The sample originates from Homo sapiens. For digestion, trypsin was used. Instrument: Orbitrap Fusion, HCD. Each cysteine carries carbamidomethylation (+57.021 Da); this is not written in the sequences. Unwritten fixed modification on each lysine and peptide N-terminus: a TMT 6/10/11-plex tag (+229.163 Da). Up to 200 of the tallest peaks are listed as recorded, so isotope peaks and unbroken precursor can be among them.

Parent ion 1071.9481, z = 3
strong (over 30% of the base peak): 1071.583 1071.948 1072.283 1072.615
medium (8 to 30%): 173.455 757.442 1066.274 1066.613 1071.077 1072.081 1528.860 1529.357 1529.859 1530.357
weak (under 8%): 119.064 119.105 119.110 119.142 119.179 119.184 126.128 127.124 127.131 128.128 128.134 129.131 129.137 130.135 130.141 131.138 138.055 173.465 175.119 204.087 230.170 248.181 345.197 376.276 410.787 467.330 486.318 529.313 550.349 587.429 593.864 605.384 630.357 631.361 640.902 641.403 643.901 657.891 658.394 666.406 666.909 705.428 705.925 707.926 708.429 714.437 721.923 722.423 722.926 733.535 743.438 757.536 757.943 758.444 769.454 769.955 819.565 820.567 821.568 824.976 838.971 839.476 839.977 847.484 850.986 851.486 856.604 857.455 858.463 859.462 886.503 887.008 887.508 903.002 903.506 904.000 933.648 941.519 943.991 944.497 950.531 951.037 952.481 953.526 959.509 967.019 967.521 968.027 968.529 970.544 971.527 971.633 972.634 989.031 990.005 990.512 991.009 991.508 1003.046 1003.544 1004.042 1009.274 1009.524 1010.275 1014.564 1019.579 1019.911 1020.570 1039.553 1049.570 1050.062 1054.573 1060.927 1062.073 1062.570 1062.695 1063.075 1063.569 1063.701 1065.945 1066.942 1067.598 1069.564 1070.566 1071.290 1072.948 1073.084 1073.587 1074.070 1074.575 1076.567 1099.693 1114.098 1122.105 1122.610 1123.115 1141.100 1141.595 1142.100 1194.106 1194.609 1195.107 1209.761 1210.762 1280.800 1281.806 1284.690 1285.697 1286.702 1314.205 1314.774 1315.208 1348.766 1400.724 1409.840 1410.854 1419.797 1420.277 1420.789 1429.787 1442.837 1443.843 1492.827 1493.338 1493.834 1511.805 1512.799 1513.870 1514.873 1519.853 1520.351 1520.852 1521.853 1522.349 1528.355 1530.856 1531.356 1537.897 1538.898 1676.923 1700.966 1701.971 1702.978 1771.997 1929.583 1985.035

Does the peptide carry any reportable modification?
No, nothing to report.

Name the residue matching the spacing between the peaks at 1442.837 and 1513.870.
gap=71.033; residue=alanine (A); residue mass=71.037

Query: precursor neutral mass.
A neutral mass of 3212.822 Da follows from (m/z − 1.00728) × 3.

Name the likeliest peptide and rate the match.
KGIVDQSQQAYQEAFEISKK (0.99)

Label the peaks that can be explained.
126.128 (tag reporter), 127.124 (tag reporter), 127.131 (tag reporter), 128.128 (tag reporter), 128.134 (tag reporter), 129.131 (tag reporter), 129.137 (tag reporter), 130.135 (tag reporter), 130.141 (tag reporter), 131.138 (tag reporter), 230.170 (whole tag), 376.276 (y1), 410.787 (y3(2+)), 467.330 (y4(2+)), 486.318 (b5(2+)), 550.349 (b6(2+)), 587.429 (b1), 593.864 (b7(2+)), 605.384 (y6(2+)), 640.902 (y7(2+)), 641.403 (y7(2+) M+1), 657.891 (b8(2+)), 658.394 (b8(2+) M+1), 705.428 (y8(2+)), 705.925 (y8(2+) M+1), 721.923 (b9(2+)), 722.423 (b9(2+) M+1), 722.926 (b9(2+) M+2), 733.535 (y2), 757.442 (b10(2+)), 757.536 (b3), 757.943 (b10(2+) M+1), 758.444 (b10(2+) M+2), 769.454 (y9(2+)), 769.955 (y9(2+) M+1), 820.567 (y3), 821.568 (y3 M+1), 838.971 (b11(2+)), 839.476 (b11(2+) M+1), 839.977 (b11(2+) M+2), 850.986 (y10(2+)), 851.486 (y10(2+) M+1), 856.604 (b4), 886.503 (y11(2+)), 887.008 (y11(2+) M+1), 887.508 (y11(2+) M+2), 903.002 (b12(2+)), 903.506 (b12(2+) M+1), 904.000 (b12(2+) M+2), 933.648 (y4), 941.519 (y12-H2O(2+)), 950.531 (y12(2+)), 951.037 (y12(2+) M+1), 967.521 (b13(2+)), 968.027 (b13(2+) M+1), 968.529 (b13(2+) M+2), 971.633 (b5), 972.634 (b5 M+1), 1003.046 (b14(2+)), 1003.544 (b14(2+) M+1), 1004.042 (b14(2+) M+2), 1014.564 (y13(2+)), 1049.570 (y14-NH3(2+)), 1062.695 (y5), 1063.701 (y5 M+1), 1065.945 (prec-H2O(3+)), 1066.274 (prec-NH3(3+)), 1066.613 (prec-NH3(3+) M+1), 1066.942 (prec-NH3(3+) M+2), 1071.948 (prec(3+)), 1072.283 (prec(3+) M+1), 1072.615 (prec(3+) M+2), 1072.948 (prec(3+) M+3), 1076.567 (b15(2+)), 1099.693 (b6), 1122.105 (y15(2+)), 1122.610 (y15(2+) M+1), 1123.115 (y15(2+) M+2), 1141.100 (b16(2+)), 1141.595 (b16(2+) M+1), 1142.100 (b16(2+) M+2), 1209.761 (y6), 1210.762 (y6 M+1), 1280.800 (y7), 1281.806 (y7 M+1), 1285.697 (y18(2+)), 1314.205 (y19(2+)), 1314.774 (b8), 1409.840 (y8), 1410.854 (y8 M+1), 1419.797 (b19(2+)), 1442.837 (b9), 1443.843 (b9 M+1), 1513.870 (b10), 1514.873 (b10 M+1), 1537.897 (y9), 1538.898 (y9 M+1), 1676.923 (b11), 1700.966 (y10), 1701.971 (y10 M+1), 1702.978 (y10 M+2), 1771.997 (y11)

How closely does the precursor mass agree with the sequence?
The m/z should be 1071.9478 in theory, so the error is +0.3 ppm.

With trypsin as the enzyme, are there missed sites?
missed=2; after K1 and K19.

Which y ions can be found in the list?
y1, y2, y3, y4, y5, y6, y7, y8, y9, y10, y11, y12, y13, y15, y18 and y19.

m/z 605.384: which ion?
The peak at m/z 605.384 is assigned to y6(2+), which represents the last 6 residues (FEISKK), charge 2+.